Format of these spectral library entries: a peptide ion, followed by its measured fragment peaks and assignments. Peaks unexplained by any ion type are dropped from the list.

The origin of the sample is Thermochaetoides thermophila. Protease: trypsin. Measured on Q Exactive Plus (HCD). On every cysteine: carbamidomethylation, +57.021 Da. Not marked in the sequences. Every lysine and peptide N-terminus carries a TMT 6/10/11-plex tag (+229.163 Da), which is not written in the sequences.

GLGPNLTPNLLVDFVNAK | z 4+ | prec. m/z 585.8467
120.080;0.29 (F immonium)
184.108;0.03 (internal PN-CO)
212.102;0.37 (internal PN)
230.170;0.09 (tag ion)
325.186;0.40 (internal PNL)
328.185;0.03 (internal LVD)
376.275;0.42 (y1)
400.274;0.11 (b2)
426.233;0.03 (internal PNLT)
438.270;0.16 (internal PNLL)
447.312;0.34 (y2)
457.296;0.35 (b3)
537.338;0.07 (internal PNLLV)
544.328;0.16 (y3-NH3)
561.354;0.94 (y3)
640.397;0.05 (a5)
643.398;0.05 (y4-NH3)
652.364;0.17 (internal PNLLVD)
660.424;0.19 (y4)
668.392;1.00 (b5)
729.931;0.03 (y11^2)
753.482;0.10 (a6)
781.476;0.34 (b6)
807.491;0.14 (y5)
854.530;0.04 (a7)
864.513;0.07 (b7-H2O)
865.505;0.05 (b7-NH3)
882.524;0.56 (b7)
905.494;0.03 (y6-NH3)
922.518;0.27 (y6)
1021.587;0.20 (y7)
1093.624;0.04 (b9)
1134.671;0.07 (y8)
1206.703;0.03 (b10)
Confidence in the match: very high, 99%

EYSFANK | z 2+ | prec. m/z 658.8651
230.170;1.00 (tag ion)
331.217;0.21 (a1)
359.212;0.63 (b1)
376.274;0.35 (y1)
490.318;0.29 (y2)
494.280;0.10 (a2)
522.274;0.31 (b2)
561.354;0.30 (y3)
581.310;0.07 (a3)
609.306;0.33 (b3)
649.859;0.24 (prec-H2O^2)
650.356;0.29 (prec-NH3^2)
708.423;0.25 (y4)
728.379;0.11 (a4)
738.364;0.05 (b4-H2O)
756.375;0.25 (b4)
795.454;0.43 (y5)
799.417;0.05 (a5)
827.413;0.29 (b5)
913.460;0.04 (a6)
941.452;0.25 (b6)
958.518;0.59 (y6)
Confidence in the match: very high, 99%

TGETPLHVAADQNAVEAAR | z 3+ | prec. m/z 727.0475
110.071;0.56 (H immonium)
171.112;0.02 (internal VA)
175.118;0.07 (y1)
209.140;0.04 (internal HV-CO)
230.169;0.04 (tag ion)
237.134;0.04 (internal HV)
317.192;0.06 (y3)
446.233;0.02 (y4)
483.265;0.49 (b7^2)
517.280;0.07 (b3)
532.799;0.13 (b8^2)
545.301;0.03 (y5)
568.318;0.08 (b9^2)
600.317;0.05 (b4-H2O)
603.837;0.04 (b10^2)
616.341;0.05 (y6)
618.328;0.23 (b4)
661.350;0.07 (b11^2)
676.338;0.06 (y13^2)
697.370;0.02 (b5-H2O)
715.380;0.02 (b5)
721.045;0.02 (prec-H2O^3)
721.373;0.03 (prec-NH3^3)
725.382;0.03 (b12^2)
730.382;0.08 (y7)
782.402;0.03 (b13^2)
800.471;0.20 (a6)
817.918;0.03 (b14^2)
818.420;0.03 (b14^2 M+1)
828.465;1.00 (b6)
841.413;0.05 (y8-NH3)
858.441;0.20 (y8)
937.529;0.02 (a7)
965.526;0.04 (b7)
973.468;0.18 (y9)
1044.504;0.29 (y10)
1097.529;0.02 (y11-H2O)
1098.519;0.04 (y11-NH3)
1115.541;0.73 (y11)
1197.588;0.02 (y12-NH3)
1214.609;0.29 (y12)
1351.669;0.05 (y13)
Confidence in the match: very high, 99%

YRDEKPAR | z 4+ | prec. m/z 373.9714
112.087;0.12 (R-NH3 immonium)
136.075;0.14 (Y immonium)
158.092;0.13 (y1-NH3)
175.119;0.67 (y1)
230.170;1.00 (tag ion)
246.155;0.08 (y2)
326.181;0.10 (y3-NH3)
332.683;0.21 (b3^2)
343.208;0.50 (y3)
350.736;0.14 (y4^2)
365.236;0.09 (a1)
384.225;0.09 (b5^3)
393.233;0.10 (b1)
397.205;0.12 (b4^2)
415.257;0.18 (y5^2)
472.770;0.14 (y6^2)
647.334;0.26 (b3-NH3)
Confidence in the match: very high, 99%

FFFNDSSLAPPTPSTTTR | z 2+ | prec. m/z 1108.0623
175.118;0.11 (y1)
230.169;0.49 (tag ion)
296.160;0.04 (internal PPT)
349.242;0.17 (a1)
377.213;0.03 (y3)
377.237;0.42 (b1)
478.261;0.04 (y4)
496.310;0.08 (a2)
524.305;0.30 (b2)
643.377;0.07 (a3)
645.320;0.07 (y6-NH3)
662.345;0.20 (y6)
671.374;0.16 (b3)
757.425;0.03 (a4)
785.414;0.13 (b4)
843.419;0.02 (y8-NH3)
860.445;0.11 (y8)
900.443;0.46 (b5)
939.492;0.04 (y9-H2O)
940.472;0.25 (y9-NH3)
957.497;1.00 (y9)
987.475;0.12 (b6)
1011.513;0.03 (y10-NH3)
1028.535;0.21 (y10)
1046.515;0.07 (a7)
1056.493;0.08 (b7-H2O)
1074.506;0.29 (b7)
1099.057;0.11 (prec-H2O^2)
1099.554;0.23 (prec-NH3^2)
1141.617;0.08 (y11)
1159.593;0.09 (a8)
1169.576;0.10 (b8-H2O)
1187.590;0.37 (b8)
1228.654;0.08 (y12)
1230.631;0.05 (a9)
1241.607;0.04 (b9-NH3)
1258.627;0.65 (b9)
1315.683;0.37 (y13)
1430.712;0.08 (y14)
1544.752;0.07 (y15)
1545.749;0.08 (y15 M+1)
1691.830;0.07 (y16)
Confidence in the match: very high, 99%

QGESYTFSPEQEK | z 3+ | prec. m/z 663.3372
120.080;0.59 (F immonium)
136.075;0.21 (Y immonium)
167.081;0.11 (internal SP-H2O)
185.091;0.13 (internal SP)
199.107;0.14 (internal PE-CO)
227.102;0.21 (internal PE)
230.170;0.45 (tag ion)
355.160;0.10 (internal PEQ)
358.228;0.07 (b1)
376.275;0.57 (y1)
421.234;0.09 (y5-H2O^2)
421.728;0.09 (y5-NH3^2)
430.238;0.48 (y5^2)
505.316;0.38 (y2)
544.291;0.24 (b3)
613.312;0.12 (b4-H2O)
616.348;0.18 (y3-NH3)
631.323;0.36 (b4)
633.375;0.59 (y3)
744.406;0.09 (y4-H2O)
762.417;0.36 (y4)
766.389;0.13 (a5)
794.386;0.46 (b5)
859.470;1.00 (y5)
867.441;0.09 (a6)
877.424;0.55 (b6-H2O)
895.434;0.69 (b6)
946.505;0.25 (y6)
1014.510;0.11 (a7)
1024.492;0.09 (b7-H2O)
1042.501;0.28 (b7)
1101.535;0.14 (a8)
1111.518;0.18 (b8-H2O)
1129.534;0.45 (b8)
Confidence in the match: very high, 99%